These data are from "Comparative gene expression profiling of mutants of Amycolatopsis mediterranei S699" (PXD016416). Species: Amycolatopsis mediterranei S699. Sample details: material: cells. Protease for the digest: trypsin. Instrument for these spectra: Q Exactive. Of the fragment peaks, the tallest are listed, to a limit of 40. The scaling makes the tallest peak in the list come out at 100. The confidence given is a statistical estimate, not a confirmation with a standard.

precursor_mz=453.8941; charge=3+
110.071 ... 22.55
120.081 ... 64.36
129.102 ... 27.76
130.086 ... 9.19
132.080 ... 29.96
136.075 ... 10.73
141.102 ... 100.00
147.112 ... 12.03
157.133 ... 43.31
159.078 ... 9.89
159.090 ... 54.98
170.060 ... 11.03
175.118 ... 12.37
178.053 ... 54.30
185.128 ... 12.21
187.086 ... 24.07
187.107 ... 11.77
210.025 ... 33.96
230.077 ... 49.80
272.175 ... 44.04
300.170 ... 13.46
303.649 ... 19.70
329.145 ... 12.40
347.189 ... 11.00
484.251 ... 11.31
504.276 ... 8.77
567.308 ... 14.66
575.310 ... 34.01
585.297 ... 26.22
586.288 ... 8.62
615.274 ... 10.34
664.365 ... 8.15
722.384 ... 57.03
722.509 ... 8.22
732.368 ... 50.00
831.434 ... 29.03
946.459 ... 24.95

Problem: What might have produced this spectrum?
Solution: LWNDVFTHAEK
How sure: 99%

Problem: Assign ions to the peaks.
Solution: {"147.112": "y1", "347.189": "y3", "484.251": "y4", "585.297": "y5", "732.368": "y6", "831.434": "y7", "946.459": "y8", "300.170": "b2", "129.102": "y1-H2O", "130.086": "y1-NH3", "272.175": "a2", "329.145": "internal-NDV", "110.071": "H immonium", "120.081": "F immonium", "159.090": "W immonium"}

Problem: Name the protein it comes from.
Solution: Malate synthase (RAM_09695, A0A9R0NTN0), residues 219 to 229.

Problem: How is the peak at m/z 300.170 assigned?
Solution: mz=300.170; ion=b2; description=the first 2 residues (LW), charge 1+